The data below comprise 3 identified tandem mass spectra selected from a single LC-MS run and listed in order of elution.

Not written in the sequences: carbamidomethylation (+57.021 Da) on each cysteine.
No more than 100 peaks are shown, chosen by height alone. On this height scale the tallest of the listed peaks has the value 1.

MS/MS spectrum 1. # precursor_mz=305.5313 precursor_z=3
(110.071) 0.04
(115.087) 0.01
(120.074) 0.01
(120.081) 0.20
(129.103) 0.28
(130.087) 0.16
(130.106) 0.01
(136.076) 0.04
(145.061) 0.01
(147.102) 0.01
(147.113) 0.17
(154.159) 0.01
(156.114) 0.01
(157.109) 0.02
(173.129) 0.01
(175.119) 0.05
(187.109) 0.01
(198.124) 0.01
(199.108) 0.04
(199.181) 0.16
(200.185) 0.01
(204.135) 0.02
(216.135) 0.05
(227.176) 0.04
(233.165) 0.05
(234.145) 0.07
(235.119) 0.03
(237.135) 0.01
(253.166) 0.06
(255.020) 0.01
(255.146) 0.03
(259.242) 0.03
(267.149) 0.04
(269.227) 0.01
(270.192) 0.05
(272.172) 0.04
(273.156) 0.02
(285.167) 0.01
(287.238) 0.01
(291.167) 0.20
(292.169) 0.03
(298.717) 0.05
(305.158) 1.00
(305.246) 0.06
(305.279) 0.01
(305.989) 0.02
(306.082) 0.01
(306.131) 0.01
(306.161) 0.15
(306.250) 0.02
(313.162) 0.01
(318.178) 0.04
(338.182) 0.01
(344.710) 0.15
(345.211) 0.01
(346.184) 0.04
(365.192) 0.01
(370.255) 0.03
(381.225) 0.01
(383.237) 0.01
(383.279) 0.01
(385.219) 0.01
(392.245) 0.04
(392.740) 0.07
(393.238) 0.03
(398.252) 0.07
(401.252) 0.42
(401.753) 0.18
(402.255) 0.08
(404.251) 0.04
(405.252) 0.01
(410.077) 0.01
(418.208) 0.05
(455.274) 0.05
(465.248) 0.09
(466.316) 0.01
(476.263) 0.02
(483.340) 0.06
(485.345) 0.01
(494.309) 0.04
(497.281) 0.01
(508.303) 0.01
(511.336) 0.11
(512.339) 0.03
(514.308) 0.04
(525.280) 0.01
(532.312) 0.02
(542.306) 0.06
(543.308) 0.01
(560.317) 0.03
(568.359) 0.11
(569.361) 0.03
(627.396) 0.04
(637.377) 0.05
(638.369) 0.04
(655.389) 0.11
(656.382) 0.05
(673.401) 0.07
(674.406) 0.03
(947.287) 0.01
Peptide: ILRQLGSK (99%)
Interpreted peaks:
| m/z | ion |
|---|---|
| 129.103 | y1-H2O |
| 130.087 | y1-NH3 |
| 130.106 | y1-H2O 13C |
| 145.061 | int. GS |
| 147.113 | y1 |
| 199.181 | a2 |
| 200.185 | a2 13C |
| 216.135 | y2-H2O |
| 227.176 | b2 |
| 234.145 | y2 |
| 270.192 | int. LR |
| 273.156 | y3-H2O |
| 285.167 | int. RQ |
| 291.167 | y3 |
| 292.169 | y3 13C |
| 344.710 | y6++ |
| 345.211 | y6++ 13C |
| 383.279 | b3 |
| 392.245 | y7-H2O++ |
| 392.740 | y7-NH3++ |
| 393.238 | y7-NH3++ 13C |
| 398.252 | int. LRQ |
| 401.252 | y7++ |
| 401.753 | y7++ 13C |
| 402.255 | y7++ 13C2 |
| 404.251 | y4 |
| 405.252 | y4 13C |
| 455.274 | int. RQLG |
| 483.340 | a4 |
| 494.309 | b4-NH3 |
| 511.336 | b4 |
| 512.339 | b4 13C |
| 532.312 | y5 |

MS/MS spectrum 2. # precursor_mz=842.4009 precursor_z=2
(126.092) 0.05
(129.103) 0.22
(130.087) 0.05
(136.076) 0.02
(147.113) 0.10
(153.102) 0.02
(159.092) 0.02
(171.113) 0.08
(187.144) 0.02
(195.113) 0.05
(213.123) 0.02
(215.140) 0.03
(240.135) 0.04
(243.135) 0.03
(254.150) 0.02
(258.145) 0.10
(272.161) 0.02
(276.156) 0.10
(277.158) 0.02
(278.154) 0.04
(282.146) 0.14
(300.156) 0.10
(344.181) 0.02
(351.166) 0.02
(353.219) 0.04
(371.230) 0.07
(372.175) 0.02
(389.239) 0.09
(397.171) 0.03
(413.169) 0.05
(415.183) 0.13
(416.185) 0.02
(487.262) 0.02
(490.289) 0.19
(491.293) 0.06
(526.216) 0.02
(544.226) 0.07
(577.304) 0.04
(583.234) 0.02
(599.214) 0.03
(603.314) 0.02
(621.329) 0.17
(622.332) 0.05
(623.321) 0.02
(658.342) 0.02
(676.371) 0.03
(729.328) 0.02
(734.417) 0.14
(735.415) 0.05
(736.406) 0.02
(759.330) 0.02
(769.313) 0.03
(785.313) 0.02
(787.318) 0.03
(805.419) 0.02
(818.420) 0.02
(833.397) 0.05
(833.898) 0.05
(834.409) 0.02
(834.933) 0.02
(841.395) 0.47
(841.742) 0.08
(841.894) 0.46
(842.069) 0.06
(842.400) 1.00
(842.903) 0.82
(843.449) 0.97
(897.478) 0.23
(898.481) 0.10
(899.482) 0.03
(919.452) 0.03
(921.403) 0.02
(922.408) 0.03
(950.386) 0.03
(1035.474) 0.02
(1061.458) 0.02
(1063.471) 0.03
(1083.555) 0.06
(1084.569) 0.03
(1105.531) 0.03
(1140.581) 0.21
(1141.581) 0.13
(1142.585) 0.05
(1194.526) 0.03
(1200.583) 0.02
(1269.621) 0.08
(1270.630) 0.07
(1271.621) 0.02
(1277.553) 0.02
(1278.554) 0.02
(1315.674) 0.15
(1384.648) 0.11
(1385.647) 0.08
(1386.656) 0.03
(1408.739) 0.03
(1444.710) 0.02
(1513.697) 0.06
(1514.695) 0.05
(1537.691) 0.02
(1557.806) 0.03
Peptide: [Acetyl]-KEDEGWYLMTLEK (99%)
Interpreted peaks:
| m/z | ion |
|---|---|
| 129.103 | y1-H2O |
| 130.087 | y1-NH3 |
| 136.076 | imm. Y |
| 147.113 | y1 |
| 159.092 | imm. W |
| 171.113 | b1 |
| 187.144 | int. TL-CO |
| 215.140 | int. TL |
| 243.135 | int. LE |
| 258.145 | y2-H2O |
| 272.161 | a2 |
| 276.156 | y2 |
| 277.158 | int. YL |
| 282.146 | b2-H2O |
| 300.156 | b2 |
| 344.181 | int. TLE |
| 371.230 | y3-H2O |
| 389.239 | y3 |
| 397.171 | b3-H2O |
| 415.183 | b3 |
| 416.185 | b3 13C |
| 490.289 | y4 |
| 491.293 | y4 13C |
| 526.216 | b4-H2O |
| 544.226 | b4 |
| 583.234 | b5-H2O |
| 603.314 | y5-H2O |
| 621.329 | y5 |
| 622.332 | y5 13C |
| 734.417 | y6 |
| 735.415 | y6 13C |
| 769.313 | b6-H2O |
| 833.397 | precursor-H2O++ |
| 833.898 | precursor-H2O++ 13C |
| 842.400 | precursor++ |
| 842.903 | precursor++ 13C |
| 897.478 | y7 |
| 898.481 | y7 13C |
| 899.482 | y7 13C2 |
| 950.386 | b7 |
| 1035.474 | a8 |
| 1063.471 | b8 |
| 1083.555 | y8 |
| 1140.581 | y9 |
| 1141.581 | y9 13C |
| 1142.585 | y9 13C2 |
| 1194.526 | b9 |
| 1269.621 | y10 |
| 1270.630 | y10 13C |
| 1277.553 | b10-H2O |
| 1278.554 | b10-H2O 13C |
| 1384.648 | y11 |
| 1385.647 | y11 13C |
| 1386.656 | y11 13C2 |
| 1513.697 | y12 |
| 1514.695 | y12 13C |
| 1537.691 | b12 |

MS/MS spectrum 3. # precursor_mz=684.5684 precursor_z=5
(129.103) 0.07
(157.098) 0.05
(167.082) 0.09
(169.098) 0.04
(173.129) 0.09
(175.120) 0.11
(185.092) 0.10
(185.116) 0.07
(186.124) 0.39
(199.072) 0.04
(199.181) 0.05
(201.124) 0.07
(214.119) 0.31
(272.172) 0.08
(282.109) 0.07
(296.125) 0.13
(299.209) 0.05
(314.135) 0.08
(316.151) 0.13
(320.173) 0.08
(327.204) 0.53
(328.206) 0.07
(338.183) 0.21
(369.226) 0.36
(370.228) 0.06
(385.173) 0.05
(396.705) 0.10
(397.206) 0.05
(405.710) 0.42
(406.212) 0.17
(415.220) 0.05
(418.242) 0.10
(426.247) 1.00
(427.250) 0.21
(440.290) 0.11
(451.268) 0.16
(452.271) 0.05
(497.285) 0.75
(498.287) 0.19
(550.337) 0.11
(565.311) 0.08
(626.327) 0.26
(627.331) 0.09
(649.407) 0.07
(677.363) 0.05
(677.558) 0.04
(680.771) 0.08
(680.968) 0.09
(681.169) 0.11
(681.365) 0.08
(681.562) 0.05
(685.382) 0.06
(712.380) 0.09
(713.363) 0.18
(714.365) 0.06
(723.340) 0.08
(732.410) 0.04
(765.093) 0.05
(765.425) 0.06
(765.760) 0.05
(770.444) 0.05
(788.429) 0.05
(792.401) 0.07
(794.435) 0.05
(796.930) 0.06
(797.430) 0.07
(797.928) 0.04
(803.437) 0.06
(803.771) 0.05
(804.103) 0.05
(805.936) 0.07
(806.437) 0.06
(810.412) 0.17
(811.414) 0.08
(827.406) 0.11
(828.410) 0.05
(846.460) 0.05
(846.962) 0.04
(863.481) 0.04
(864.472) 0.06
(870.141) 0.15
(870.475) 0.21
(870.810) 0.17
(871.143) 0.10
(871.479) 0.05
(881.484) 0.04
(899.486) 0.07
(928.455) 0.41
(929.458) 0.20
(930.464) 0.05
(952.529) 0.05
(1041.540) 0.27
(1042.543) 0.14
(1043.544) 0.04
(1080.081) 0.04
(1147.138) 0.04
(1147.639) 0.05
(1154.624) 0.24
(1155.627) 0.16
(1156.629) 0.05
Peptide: SIHIVVTMAKSLENSVENKIVSLDPSEAGPPR selected as M+1 (90%)
Interpreted peaks:
| m/z | ion |
|---|---|
| 157.098 | int. PS-CO |
| 167.082 | int. PS-H2O |
| 173.129 | a2 |
| 175.120 | y1 |
| 185.092 | int. PS |
| 185.116 | y3++ |
| 201.124 | b2 |
| 272.172 | y2 |
| 296.125 | int. PSE-H2O |
| 314.135 | int. PSE |
| 316.151 | int. SVE |
| 320.173 | b3-H2O |
| 338.183 | b3 |
| 369.226 | y3 |
| 370.228 | y3 13C |
| 385.173 | int. PSEA |
| 396.705 | y8-H2O++ |
| 397.206 | y8-H2O++ 13C |
| 405.710 | y8++ |
| 406.212 | y8++ 13C |
| 415.220 | int. VSLD |
| 426.247 | y4 |
| 427.250 | y4 13C |
| 451.268 | b4 |
| 452.271 | b4 13C |
| 497.285 | y5 |
| 498.287 | y5 13C |
| 550.337 | b5 |
| 626.327 | y6 |
| 627.331 | y6 13C |
| 649.407 | b6 |
| 680.771 | precursor-H2O^5 |
| 680.968 | precursor-NH3^5 |
| 681.169 | precursor-NH3^5 13C |
| 681.365 | precursor-NH3^5 13C2 |
| 681.562 | precursor-NH3^5 13C3 |
| 713.363 | y7 |
| 714.365 | y7 13C |
| 765.093 | b21+++ |
| 765.425 | b21+++ 13C |
| 765.760 | b21+++ 13C2 |
| 792.401 | y8-H2O |
| 796.930 | b15-H2O++ |
| 797.430 | b15-H2O++ 13C |
| 797.928 | b15-H2O++ 13C2 |
| 805.936 | b15++ |
| 806.437 | b15++ 13C |
| 810.412 | y8 |
| 811.414 | y8 13C |
| 863.481 | b8-H2O |
| 870.141 | b24+++ |
| 870.475 | b24+++ 13C |
| 870.810 | b24+++ 13C2 |
| 871.143 | b24+++ 13C3 |
| 952.529 | b9 |
| 1147.138 | b21++ |
| 1147.639 | b21++ 13C |

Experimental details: The sample was prepared from Homo sapiens. Cleaved with trypsin. Fragmentation technique: HCD.